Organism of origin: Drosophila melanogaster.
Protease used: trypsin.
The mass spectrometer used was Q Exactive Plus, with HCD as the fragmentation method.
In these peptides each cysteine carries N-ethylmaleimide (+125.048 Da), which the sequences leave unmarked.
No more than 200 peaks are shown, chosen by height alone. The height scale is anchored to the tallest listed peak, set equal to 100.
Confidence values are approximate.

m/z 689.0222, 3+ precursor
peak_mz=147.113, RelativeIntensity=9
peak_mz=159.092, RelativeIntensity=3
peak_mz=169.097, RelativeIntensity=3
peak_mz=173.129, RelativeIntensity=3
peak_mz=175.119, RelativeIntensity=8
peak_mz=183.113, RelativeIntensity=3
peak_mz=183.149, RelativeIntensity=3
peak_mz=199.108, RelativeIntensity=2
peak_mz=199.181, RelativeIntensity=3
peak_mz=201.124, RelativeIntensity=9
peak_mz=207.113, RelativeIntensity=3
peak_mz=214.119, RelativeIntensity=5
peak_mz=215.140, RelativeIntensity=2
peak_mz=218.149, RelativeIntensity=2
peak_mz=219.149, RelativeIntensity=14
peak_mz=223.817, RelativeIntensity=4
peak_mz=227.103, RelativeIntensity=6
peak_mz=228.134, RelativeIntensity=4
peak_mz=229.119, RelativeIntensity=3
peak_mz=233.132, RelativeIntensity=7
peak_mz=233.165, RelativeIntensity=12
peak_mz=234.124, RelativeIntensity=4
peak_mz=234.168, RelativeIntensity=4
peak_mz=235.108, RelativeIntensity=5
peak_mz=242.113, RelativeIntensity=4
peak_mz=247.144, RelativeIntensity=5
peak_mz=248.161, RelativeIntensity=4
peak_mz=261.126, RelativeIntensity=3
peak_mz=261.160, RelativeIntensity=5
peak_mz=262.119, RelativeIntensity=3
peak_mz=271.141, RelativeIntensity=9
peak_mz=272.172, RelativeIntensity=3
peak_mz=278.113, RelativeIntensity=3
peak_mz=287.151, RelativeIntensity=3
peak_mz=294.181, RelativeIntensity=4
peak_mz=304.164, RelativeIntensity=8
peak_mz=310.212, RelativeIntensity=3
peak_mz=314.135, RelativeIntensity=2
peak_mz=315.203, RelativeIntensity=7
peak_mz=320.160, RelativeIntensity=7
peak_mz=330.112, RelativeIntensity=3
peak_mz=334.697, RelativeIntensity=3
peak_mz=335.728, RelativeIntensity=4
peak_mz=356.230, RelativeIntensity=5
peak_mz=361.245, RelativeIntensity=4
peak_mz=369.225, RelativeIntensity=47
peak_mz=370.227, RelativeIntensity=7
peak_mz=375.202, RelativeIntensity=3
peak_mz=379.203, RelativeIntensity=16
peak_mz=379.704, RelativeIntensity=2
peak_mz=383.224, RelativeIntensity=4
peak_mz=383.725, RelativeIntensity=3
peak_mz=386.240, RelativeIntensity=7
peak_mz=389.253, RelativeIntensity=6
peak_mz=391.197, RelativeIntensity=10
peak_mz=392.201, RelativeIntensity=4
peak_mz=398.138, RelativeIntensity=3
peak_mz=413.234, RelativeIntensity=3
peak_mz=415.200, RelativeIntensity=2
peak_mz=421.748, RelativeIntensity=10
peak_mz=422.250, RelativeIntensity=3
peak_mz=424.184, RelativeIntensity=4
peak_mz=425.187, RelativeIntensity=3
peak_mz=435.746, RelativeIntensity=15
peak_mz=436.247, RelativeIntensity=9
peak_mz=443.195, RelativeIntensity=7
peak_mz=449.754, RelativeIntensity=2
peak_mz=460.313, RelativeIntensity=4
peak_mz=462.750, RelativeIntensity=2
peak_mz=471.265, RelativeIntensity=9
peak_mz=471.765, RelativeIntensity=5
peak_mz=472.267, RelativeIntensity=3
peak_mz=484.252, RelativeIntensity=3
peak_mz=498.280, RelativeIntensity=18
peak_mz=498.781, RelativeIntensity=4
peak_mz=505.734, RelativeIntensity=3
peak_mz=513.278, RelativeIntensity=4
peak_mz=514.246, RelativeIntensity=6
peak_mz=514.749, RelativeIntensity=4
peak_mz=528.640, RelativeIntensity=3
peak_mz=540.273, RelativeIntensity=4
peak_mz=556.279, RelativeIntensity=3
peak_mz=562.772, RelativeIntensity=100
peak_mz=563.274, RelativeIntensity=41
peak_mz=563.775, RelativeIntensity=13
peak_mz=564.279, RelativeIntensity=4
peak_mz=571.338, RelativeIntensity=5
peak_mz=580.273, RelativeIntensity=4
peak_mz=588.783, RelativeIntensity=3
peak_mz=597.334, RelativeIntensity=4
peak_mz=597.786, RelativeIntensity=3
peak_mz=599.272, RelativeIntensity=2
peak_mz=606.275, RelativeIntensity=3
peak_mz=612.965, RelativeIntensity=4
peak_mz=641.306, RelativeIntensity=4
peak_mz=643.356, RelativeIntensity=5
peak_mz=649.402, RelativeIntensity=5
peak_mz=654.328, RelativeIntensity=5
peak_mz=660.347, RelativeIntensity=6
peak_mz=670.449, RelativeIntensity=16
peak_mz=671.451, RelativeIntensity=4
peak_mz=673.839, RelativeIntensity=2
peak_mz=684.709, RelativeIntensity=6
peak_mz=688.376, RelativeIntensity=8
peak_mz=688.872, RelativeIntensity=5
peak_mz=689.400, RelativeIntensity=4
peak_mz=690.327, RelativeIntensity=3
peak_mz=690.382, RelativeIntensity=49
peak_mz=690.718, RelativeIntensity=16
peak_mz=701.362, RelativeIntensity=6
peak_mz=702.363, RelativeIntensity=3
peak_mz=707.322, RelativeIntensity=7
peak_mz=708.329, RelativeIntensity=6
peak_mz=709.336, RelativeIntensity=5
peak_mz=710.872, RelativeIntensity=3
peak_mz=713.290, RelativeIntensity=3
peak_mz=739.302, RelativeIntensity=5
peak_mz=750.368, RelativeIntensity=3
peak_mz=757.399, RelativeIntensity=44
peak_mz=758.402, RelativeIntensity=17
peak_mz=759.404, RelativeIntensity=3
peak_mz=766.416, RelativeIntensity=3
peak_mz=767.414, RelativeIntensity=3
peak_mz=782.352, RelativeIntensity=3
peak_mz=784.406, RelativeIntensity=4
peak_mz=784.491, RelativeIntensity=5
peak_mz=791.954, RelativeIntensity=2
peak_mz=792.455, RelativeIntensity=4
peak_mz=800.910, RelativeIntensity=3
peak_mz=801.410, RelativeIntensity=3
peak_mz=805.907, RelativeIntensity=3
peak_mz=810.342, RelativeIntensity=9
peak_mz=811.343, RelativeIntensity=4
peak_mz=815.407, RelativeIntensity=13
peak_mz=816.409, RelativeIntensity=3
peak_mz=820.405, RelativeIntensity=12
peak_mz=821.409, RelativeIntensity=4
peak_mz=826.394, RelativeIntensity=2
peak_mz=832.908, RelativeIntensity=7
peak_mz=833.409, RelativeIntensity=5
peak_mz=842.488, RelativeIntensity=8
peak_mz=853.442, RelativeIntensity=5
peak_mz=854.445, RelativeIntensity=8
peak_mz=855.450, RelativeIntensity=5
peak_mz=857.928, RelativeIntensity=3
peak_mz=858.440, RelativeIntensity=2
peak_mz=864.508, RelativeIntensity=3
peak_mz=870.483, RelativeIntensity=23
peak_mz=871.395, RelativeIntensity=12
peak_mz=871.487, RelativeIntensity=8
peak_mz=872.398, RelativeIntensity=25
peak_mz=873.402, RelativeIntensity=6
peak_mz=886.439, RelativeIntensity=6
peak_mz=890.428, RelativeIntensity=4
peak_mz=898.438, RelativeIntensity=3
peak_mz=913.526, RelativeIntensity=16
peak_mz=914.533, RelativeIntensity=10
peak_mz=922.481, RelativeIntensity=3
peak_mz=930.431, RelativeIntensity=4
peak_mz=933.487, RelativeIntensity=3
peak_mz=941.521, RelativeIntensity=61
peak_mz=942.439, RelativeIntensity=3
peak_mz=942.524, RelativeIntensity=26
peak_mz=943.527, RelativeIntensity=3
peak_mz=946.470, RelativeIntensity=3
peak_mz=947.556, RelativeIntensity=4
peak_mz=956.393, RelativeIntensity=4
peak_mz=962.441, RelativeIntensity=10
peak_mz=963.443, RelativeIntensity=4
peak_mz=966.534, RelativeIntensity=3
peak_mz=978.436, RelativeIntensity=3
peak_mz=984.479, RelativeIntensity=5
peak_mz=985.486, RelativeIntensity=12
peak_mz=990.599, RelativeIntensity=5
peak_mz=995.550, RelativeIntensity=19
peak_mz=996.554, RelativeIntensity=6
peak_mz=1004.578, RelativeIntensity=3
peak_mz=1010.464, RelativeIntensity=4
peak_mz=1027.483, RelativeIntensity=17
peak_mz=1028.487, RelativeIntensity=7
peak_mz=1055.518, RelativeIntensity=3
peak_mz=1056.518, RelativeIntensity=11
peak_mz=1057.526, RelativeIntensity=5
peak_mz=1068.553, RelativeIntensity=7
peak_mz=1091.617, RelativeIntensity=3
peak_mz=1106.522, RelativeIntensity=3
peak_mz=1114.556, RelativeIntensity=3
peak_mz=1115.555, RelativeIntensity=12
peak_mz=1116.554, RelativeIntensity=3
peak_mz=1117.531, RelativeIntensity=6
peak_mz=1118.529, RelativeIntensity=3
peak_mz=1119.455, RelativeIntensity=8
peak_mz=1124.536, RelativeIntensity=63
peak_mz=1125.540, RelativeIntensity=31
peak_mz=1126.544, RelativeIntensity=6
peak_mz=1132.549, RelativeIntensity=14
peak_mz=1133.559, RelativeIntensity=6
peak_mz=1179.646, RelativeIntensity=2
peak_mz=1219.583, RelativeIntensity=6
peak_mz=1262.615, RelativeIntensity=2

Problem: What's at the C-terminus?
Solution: That is lysine (K).

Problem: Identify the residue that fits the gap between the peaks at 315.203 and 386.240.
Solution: Delta = 71.037; match: alanine (A) (residue mass 71.037).

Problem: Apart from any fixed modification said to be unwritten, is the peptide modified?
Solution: No modifications to list.

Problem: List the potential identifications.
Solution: FRPELNLAPPNDWEAPAK
P(correct): 98%

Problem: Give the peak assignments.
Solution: y_1 = 147.113, imm. W = 159.092, internal AP = 169.097, internal PE-CO = 199.108, y_2-NH3 = 201.124, y_2 = 218.149, internal PE = 227.103, internal LN = 228.134, b_2-NH3 = 287.151, y_3 = 315.203, b_6(2+) = 379.203, b_6(2+) M+1 = 379.704, y_4 = 386.240, internal PPND = 424.184, b_7(2+) = 435.746, b_7(2+) M+1 = 436.247, b_8-NH3(2+) = 462.750, b_8(2+) = 471.265, b_8(2+) M+1 = 471.765, b_8(2+) M+2 = 472.267, y_9-NH3(2+) = 505.734, y_9(2+) = 514.246, y_9(2+) M+1 = 514.749, y_10(2+) = 562.772, y_10(2+) M+1 = 563.274, y_10(2+) M+2 = 563.775, y_10(2+) M+3 = 564.279, b_5 = 643.356, y_6 = 701.362, y_6 M+1 = 702.363, internal PNDWEA = 713.290, internal PPNDWE = 739.302, b_6 = 757.399, b_6 M+1 = 758.402, b_6 M+2 = 759.404, a_7 = 842.488, b_7 = 870.483, b_7 M+1 = 871.487, a_8 = 913.526, a_8 M+1 = 914.533, y_8 = 930.431, b_8 = 941.521, b_8 M+1 = 942.524, b_8 M+2 = 943.527, y_9-NH3 = 1010.464, y_9 = 1027.483, y_9 M+1 = 1028.487, y_10-H2O = 1106.522, y_10 = 1124.536, y_10 M+1 = 1125.540, y_10 M+2 = 1126.544
Apparently also in the isolation window: FVGLM[Oxidation]SMIDPPR/2 at m/z 689.85, with y_1 = 175.119, b_2 = 247.144, y_2 = 272.172, b_3 = 304.164, y_3 = 369.225, y_4 = 484.252, y_5 = 597.334, b_7 = 782.352, y_7 = 815.407, y_8 = 962.441, y_10 = 1132.549